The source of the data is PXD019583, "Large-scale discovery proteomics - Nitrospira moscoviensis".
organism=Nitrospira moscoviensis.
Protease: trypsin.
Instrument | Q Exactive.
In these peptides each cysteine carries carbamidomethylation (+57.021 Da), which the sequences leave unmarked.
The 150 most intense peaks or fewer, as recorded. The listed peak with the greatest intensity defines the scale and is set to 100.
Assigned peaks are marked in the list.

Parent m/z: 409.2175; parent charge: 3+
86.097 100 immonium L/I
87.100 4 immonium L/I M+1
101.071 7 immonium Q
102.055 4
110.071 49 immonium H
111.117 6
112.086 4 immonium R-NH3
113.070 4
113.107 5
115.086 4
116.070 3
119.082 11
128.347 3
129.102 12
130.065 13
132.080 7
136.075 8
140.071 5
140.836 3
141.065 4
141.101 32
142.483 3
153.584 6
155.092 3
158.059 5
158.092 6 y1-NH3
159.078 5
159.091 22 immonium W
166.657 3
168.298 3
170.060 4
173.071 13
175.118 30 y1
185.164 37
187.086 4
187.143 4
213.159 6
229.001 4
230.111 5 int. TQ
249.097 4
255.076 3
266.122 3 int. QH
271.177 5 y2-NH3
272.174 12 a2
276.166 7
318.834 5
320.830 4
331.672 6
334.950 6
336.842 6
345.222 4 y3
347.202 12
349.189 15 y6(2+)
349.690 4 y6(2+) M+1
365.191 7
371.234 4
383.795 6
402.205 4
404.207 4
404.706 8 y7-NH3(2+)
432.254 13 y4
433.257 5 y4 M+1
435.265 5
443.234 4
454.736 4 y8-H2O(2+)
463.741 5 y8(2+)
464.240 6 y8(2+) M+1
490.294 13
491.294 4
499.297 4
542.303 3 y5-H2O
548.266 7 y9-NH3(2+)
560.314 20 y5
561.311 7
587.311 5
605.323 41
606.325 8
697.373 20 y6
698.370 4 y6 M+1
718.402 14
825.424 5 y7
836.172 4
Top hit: LWTQHQSGLR, 99%
Mods: none
Molecular formula: C54H84N18O15
Calculated mass: 1224.6364 Da
Error: -4.6 ppm
Share of listed intensity explained: 47%
Bonds covered: 7 of 9
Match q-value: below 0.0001
Protein match: asparagine synthase (glutamine-hydrolyzing) (NITMOv2_3394, A0A0K2GFQ5)
Position in protein: 595-604